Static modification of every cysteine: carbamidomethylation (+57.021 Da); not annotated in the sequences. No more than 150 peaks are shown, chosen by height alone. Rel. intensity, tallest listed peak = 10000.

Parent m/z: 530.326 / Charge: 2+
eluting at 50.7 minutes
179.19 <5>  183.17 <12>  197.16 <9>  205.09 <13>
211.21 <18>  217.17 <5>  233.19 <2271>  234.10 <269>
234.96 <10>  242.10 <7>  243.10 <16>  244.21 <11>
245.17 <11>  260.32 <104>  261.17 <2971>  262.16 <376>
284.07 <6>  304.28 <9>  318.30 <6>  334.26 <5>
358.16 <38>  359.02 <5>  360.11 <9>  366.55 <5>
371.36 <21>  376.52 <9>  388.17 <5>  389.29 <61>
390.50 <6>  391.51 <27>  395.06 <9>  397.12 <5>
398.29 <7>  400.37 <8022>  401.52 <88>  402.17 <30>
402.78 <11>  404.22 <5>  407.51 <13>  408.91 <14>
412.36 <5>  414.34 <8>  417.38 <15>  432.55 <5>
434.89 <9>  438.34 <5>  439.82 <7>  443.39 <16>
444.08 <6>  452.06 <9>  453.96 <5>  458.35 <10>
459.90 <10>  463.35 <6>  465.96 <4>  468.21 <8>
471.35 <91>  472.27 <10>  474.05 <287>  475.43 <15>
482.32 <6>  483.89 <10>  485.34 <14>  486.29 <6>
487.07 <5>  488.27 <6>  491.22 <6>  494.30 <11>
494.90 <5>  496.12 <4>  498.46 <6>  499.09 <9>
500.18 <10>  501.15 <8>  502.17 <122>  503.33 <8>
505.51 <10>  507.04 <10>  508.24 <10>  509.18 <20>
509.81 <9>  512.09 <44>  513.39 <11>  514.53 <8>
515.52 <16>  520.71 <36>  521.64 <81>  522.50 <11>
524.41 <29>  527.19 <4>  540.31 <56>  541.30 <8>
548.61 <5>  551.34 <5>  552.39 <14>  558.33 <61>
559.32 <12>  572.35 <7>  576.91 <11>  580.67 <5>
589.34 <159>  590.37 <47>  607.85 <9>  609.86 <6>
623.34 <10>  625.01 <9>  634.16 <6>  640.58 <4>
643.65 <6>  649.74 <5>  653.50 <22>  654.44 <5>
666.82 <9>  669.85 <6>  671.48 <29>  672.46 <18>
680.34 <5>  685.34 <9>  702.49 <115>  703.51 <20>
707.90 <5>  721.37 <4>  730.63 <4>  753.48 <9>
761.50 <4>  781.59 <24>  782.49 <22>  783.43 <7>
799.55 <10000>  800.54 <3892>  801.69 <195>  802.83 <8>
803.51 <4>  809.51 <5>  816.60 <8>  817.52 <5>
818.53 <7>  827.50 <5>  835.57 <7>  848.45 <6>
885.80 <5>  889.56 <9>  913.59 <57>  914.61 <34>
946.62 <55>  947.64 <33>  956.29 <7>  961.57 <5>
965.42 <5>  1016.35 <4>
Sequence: IFPLSLELK (prob. 0.99)
Chemical formula: C52H86N10O13; Share of listed intensity explained: 77%; Bond coverage: 2 of 8
Fragment assignments: 233.19 = a2+, 261.17 = b2+, 400.37 = y7++, 474.05 = y8++, 799.55 = y7+

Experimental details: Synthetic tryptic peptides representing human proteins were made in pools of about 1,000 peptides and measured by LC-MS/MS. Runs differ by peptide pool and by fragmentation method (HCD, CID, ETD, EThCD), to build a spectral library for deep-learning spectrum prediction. Recorded for this sample: run type: standard; material: synthetic tryptic peptide pool. Peptides were fragmented with CID and the spectra were recorded on Orbitrap Fusion ETD. The fragment scans are low resolution (about ±0.5 m/z). These are synthetic peptides, not a digest.